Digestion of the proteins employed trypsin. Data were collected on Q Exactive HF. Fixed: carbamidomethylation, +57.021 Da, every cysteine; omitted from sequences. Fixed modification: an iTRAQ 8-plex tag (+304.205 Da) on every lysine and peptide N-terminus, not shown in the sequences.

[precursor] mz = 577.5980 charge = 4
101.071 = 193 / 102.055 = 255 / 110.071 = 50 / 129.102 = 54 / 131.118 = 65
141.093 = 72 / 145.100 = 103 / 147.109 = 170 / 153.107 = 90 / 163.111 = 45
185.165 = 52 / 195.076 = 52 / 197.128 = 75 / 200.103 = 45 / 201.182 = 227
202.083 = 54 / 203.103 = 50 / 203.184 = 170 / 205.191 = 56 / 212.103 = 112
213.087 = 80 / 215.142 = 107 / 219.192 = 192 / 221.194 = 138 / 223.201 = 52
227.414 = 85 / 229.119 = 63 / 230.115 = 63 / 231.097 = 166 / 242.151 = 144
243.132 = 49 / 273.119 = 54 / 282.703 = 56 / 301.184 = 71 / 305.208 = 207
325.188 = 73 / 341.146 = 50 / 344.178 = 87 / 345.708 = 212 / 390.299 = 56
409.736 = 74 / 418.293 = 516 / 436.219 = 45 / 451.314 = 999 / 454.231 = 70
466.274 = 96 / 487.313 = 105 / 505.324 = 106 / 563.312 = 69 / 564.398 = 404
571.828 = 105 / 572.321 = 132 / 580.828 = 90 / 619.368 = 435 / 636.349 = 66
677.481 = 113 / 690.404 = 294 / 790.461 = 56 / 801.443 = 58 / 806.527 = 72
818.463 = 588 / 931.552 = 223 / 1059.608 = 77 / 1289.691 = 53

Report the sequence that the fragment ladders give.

The 4+ precursor ion, m/z 577.5980, has neutral mass 2306.363 Da.

y fragments, read from the C-terminus, starting with one water and one proton (19.018):
y1 451.314: +432.296 = K(+304.21)
y2 564.398: +113.084 = L/I
y3 677.481: +113.083 = L/I
y4 806.527: +129.046 = E
From the last y ion up to MH+: 1500.84 = a gap of unknown composition

b series, read from the N-terminus, starting from a proton (1.007):
b1 418.293: +417.286 = L/I with the terminal +304.21
b2 505.324: +87.031 = S
b3 619.368: +114.044 = N
b4 690.404: +71.036 = A
b5 818.463: +128.059 = Q
b6 931.552: +113.089 = L/I
b7 1059.608: +128.056 = Q
b9 1289.691: +230.083 = perhaps E + T (order unknown)

Given the precursor mass, the b ion at 1289.691 and the y ion at 806.527 break bonds that are 212.16 apart: perhaps L/I + V (order unknown)

Together the steps give LSNAQLQ<gap 230.083><gap 212.16>ELLK, with each open stretch written as its mass. Read L as L or I.

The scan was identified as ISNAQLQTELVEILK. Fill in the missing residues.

230.083: TE, 230.090 by calculation
212.16: LV, 212.152 by calculation
The whole peptide comes to 2306.367 Da, against 2306.363 measured.

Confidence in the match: very high, 99%
Assignments: 451.314 -> y1 | 818.463 -> b5 | 418.293 -> b1 | 619.368 -> b3 | 564.398 -> y2 | 690.404 -> b4 | 102.055 -> imm(E) | 931.552 -> b6 | 305.208 -> tag ion | 101.071 -> imm(Q) | 231.097 -> internal TE | 677.481 -> y3 | 505.324 -> b2 | 487.313 -> b2-H2O | 344.178 -> internal TEL | 213.087 -> internal TE-H2O | 1059.608 -> b7 | 806.527 -> y4 | 229.119 -> internal VE | 801.443 -> b5-NH3 | 282.703 -> y2^2 | 790.461 -> a5 | 390.299 -> a1 | 202.083 -> internal SN | 273.119 -> internal SNA | 1289.691 -> b9 | 203.103 -> internal TE-CO | 243.132 -> internal EL | 200.103 -> internal AQ